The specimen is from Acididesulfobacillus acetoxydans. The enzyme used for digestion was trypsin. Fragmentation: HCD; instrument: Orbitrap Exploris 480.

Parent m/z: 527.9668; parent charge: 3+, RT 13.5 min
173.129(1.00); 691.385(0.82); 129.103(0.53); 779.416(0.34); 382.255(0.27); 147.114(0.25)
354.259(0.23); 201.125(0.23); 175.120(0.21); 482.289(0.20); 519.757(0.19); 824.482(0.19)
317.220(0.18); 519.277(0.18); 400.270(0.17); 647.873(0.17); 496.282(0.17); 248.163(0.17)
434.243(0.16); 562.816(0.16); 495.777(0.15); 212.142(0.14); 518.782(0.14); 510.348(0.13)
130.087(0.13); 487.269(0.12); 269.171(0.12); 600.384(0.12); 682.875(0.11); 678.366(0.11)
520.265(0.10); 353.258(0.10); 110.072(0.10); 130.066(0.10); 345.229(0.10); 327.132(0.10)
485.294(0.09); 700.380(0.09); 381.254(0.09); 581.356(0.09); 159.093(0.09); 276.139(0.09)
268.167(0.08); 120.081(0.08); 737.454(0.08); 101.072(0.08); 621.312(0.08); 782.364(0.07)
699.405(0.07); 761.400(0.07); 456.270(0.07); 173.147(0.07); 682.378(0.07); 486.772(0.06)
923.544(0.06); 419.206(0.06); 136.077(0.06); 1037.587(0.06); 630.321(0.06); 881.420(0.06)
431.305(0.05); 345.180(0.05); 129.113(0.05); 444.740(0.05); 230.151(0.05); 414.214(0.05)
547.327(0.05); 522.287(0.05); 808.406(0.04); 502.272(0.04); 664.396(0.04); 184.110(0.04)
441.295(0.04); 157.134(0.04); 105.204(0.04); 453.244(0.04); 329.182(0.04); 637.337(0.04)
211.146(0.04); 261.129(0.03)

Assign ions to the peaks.
110.072 -> Imm-H; 129.113 -> Imm-R; 173.129 -> a2+; 175.120 -> y1+; 201.125 -> b2+; 345.180 -> b4+; 400.270 -> y3+; 522.287 -> precursor-NH3+++; 562.816 -> y10++; 600.384 -> y5+; 647.873 -> y12++; 682.378 -> y13-H2O++; 682.875 -> y13-NH3++; 691.385 -> y13++; 737.454 -> y6+; 824.482 -> y7+; 923.544 -> y8+; 1037.587 -> y9+

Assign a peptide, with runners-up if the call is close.
TVSGLSNVSHSLPKR (prob. 0.99)